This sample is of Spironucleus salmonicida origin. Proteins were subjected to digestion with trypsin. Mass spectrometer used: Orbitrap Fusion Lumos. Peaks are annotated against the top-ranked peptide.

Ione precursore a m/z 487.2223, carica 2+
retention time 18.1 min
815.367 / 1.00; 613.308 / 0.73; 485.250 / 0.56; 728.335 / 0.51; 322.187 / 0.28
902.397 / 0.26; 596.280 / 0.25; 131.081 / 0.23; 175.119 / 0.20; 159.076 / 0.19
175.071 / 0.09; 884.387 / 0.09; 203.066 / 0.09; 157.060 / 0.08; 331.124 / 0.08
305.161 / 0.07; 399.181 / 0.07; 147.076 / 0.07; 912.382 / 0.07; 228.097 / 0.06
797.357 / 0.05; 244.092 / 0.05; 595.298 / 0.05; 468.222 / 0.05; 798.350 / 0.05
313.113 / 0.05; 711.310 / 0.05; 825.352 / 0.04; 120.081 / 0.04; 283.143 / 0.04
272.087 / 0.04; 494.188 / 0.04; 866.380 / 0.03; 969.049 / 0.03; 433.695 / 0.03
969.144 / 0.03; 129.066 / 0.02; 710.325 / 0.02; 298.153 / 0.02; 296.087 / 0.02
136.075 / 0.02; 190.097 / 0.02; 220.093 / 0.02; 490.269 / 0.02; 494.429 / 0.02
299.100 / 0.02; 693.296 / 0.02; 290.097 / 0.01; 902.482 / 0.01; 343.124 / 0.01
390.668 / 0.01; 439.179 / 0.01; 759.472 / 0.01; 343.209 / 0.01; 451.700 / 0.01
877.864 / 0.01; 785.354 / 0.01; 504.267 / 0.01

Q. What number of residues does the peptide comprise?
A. 8 amino acid residues.

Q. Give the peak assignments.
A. 175.119 y1+, 322.187 y2+, 485.250 y3+, 613.308 y4+, 728.335 y5+, 815.367 y6+, 902.397 y7+, 451.700 y7++, 159.076 b2+, 305.161 y2-NH3+, 468.222 y3-NH3+, 595.298 y4-H2O+, 596.280 y4-NH3+, 710.325 y5-H2O+, 711.310 y5-NH3+, 797.357 y6-H2O+, 399.181 y6-H2O++, 884.387 y7-H2O+, 228.097 b3-H2O+, 343.124 b4-H2O+, 131.081 a2+, 147.076 internal SS-CO, 157.060 internal SS-H2O, 175.071 internal SS, 203.066 internal SD, 244.092 internal DQ, 272.087 internal SSD-H2O, 290.097 internal SSD, 313.113 internal SDQ-H2O, 331.124 internal SDQ, 494.188 internal SDQY, 120.081 imm. F, 136.075 imm. Y

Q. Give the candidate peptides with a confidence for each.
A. ASSDQYFR (99%)

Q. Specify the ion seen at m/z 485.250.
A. Assignment for m/z 485.250: y3+, i.e. the last 3 residues (YFR), charge 1+.

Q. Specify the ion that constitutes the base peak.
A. Peak at m/z 815.367, assigned y6+: the last 6 residues (SDQYFR), charge 1+.